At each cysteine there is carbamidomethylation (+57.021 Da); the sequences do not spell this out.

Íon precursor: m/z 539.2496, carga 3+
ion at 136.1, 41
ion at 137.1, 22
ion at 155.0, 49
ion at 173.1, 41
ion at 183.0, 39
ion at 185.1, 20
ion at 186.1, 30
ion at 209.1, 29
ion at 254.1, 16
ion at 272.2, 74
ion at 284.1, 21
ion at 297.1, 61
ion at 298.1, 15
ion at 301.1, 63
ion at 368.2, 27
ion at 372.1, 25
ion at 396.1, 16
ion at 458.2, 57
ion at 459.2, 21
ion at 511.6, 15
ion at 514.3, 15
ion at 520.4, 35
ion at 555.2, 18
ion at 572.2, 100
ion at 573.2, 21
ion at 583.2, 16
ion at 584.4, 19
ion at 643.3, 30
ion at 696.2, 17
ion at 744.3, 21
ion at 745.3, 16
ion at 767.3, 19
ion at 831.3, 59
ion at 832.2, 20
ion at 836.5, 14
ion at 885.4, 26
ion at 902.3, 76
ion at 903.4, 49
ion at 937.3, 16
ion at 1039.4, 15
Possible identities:
* EANVYHASTANGESR(+10.01): confident
Modified residues: a heavy SILAC label on R15; Monoisotopic mass: 1614.7262 Da; Intensity explained: 68%; Source protein: Serine/threonine-protein kinase RIO1 (RIOK1, Q9BRS2); Protein positions: 191-205
Fragment matches:
ion at 136.1, 41 imm. Y
ion at 137.1, 22 unknown
ion at 155.0, 49 unknown
ion at 173.1, 41 a2
ion at 183.0, 39 b2-H2O
ion at 185.1, 20 y1
ion at 186.1, 30 unknown
ion at 209.1, 29 unknown
ion at 254.1, 16 y2-H2O
ion at 272.2, 74 y2
ion at 284.1, 21 unknown
ion at 297.1, 61 b3-H2O
ion at 298.1, 15 unknown
ion at 301.1, 63 unknown
ion at 368.2, 27 unknown
ion at 372.1, 25 unknown
ion at 396.1, 16 unknown
ion at 458.2, 57 y4
ion at 459.2, 21 y4+i
ion at 511.6, 15 unknown
ion at 514.3, 15 unknown
ion at 520.4, 35 y10²⁺
ion at 555.2, 18 y5-NH3
ion at 572.2, 100 y5
ion at 573.2, 21 y5+i
ion at 583.2, 16 unknown
ion at 584.4, 19 unknown
ion at 643.3, 30 y6
ion at 696.2, 17 b6-H2O
ion at 744.3, 21 y7
ion at 745.3, 16 unknown
ion at 767.3, 19 b7-H2O
ion at 831.3, 59 y8
ion at 832.2, 20 y8+i
ion at 836.5, 14 unknown
ion at 885.4, 26 y9-NH3
ion at 902.3, 76 y9
ion at 903.4, 49 y9+i
ion at 937.3, 16 unknown
ion at 1039.4, 15 y10

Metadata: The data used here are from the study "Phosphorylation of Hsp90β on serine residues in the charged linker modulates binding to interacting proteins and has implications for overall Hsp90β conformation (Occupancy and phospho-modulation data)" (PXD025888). The sample derives from Homo sapiens. The measurements were made on Orbitrap Fusion. The fragment scans are low resolution (about ±0.5 m/z).